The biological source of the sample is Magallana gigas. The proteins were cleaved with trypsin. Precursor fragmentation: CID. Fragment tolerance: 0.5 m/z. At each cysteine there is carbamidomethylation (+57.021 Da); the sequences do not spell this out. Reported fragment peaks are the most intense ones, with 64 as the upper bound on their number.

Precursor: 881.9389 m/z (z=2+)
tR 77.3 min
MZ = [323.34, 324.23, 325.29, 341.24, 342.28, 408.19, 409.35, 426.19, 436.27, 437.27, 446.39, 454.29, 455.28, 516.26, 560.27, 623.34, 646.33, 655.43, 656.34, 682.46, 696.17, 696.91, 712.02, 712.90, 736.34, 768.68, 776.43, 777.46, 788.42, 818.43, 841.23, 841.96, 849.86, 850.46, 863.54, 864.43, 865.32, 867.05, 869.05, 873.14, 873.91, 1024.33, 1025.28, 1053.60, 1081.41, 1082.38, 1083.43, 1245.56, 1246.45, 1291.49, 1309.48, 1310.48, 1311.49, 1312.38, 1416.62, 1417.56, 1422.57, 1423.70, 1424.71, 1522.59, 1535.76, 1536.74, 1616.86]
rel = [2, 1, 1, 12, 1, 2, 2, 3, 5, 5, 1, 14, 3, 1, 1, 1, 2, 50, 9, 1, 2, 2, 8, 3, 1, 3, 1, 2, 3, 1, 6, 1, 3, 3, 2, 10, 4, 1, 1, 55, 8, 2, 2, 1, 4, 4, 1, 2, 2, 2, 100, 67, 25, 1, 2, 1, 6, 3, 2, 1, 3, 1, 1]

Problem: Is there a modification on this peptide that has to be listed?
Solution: Modified: yes (oxidation on M8).

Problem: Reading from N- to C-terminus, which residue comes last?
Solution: Lysine (K).

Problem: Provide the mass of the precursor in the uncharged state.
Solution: 1761.863 Da, from (m/z − 1.00728) × 2.

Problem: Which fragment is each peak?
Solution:
- b3-18, 323.34
- b3, 341.24
- a4, 426.19
- b4-18, 436.27
- b4-17, 437.27
- b4, 454.29
- b4 M+1, 455.28
- y12-18^2+, 646.33
- y12^2+, 655.43
- y13^2+, 712.02
- y14^2+, 768.68
- p-18^2+, 873.14
- y10, 1081.41
- y12, 1309.48
- y12 M+1, 1310.48
- y13, 1422.57
- y13 M+1, 1423.70
- y14, 1535.76
- y14 M+1, 1536.74

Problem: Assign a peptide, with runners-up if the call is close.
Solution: QVLIPMGM[Oxidation]TSENVAEK
Match confidence: confident